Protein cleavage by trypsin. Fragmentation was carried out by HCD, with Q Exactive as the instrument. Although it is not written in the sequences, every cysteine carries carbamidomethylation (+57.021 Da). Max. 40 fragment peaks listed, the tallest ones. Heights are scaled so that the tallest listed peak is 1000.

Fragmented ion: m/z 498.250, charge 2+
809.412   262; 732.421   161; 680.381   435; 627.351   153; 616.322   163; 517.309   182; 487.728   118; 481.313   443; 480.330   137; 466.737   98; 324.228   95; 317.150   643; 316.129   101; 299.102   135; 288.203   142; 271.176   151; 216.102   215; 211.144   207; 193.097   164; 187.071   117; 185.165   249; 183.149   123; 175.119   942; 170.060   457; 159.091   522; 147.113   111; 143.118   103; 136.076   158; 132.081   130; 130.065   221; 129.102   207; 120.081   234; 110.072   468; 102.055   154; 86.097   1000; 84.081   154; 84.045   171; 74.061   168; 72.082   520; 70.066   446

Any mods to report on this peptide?
No modification to report.

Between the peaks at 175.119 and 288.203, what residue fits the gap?
A difference of 113.084 is observed; it matches leucine or isoleucine (L/I), residue mass 113.084.

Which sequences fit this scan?
WEYTQLR [near certain]

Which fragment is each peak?
  74.061 Imm-T
  84.045 Imm-E-H2O
  86.097 Imm-L/I
  102.055 Imm-E
  136.076 Imm-Y
  159.091 Imm-W
  175.119 y1
  271.176 y2-NH3
  288.203 y2
  316.129 b2
  517.309 y4
  809.412 y6

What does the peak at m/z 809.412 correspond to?
At m/z 809.412: y6, corresponding to the last 6 residues (EYTQLR), charge 1+.

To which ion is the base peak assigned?
The signal at m/z 86.097 is annotated Imm-L/I: the immonium ion of leucine or isoleucine.

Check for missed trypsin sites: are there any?
Missed cleavages: none.